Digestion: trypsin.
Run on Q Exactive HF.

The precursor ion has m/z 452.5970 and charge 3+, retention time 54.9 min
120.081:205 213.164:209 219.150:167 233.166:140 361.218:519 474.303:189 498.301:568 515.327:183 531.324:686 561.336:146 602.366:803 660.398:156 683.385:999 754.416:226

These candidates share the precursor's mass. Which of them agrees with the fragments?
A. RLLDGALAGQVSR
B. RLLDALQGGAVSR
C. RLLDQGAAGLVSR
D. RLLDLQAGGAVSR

Select C (RLLDQGAAGLVSR). Matched ions (b and y): 2 for A, 2 for B, 7 for C and 2 for D.

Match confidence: 99%
Ions assigned: 361.218 y3 | 474.303 y4 | 498.301 b4 | 531.324 y5 | 602.366 y6 | 683.385 b6 | 754.416 b7